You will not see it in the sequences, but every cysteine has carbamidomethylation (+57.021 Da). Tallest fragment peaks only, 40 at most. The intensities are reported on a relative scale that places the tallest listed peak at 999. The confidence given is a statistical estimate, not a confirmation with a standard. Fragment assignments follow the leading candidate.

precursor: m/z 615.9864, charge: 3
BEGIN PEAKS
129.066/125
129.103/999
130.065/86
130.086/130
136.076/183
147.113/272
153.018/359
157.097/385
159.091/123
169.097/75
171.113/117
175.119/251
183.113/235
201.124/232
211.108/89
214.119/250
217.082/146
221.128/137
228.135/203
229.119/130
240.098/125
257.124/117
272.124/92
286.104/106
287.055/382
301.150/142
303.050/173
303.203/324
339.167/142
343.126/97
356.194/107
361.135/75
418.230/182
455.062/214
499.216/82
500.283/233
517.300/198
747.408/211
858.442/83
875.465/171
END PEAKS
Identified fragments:
147.113	y1
303.203	y3
418.230	y4
517.300	y5
747.408	y7
875.465	y8
157.097	b1
214.119	b2
301.150	b3
130.086	y1-NH3
858.442	y8-NH3
499.216	b5-H2O
129.103	a1
201.124	EV-CO internal
211.108	EV-H2O internal
217.082	SE internal
228.135	VQ internal
229.119	EV internal
257.124	QQ internal
272.124	VDG internal
356.194	VQQ internal
361.135	GSSE internal
Match: (+43.01)-LGSSEVQQVQMVVDGVK (high, 85%)
Modifications: carbamylation on the N-terminus | Chemical formula: C77H132N22O28S | Precursor mass error: +3.9 ppm | Bond coverage: 9 of 16 | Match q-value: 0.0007 | Neutral mass: 1844.937 Da

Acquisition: The proteins had been digested by trypsin. Acquisition details: instrument Q Exactive, fragmentation HCD.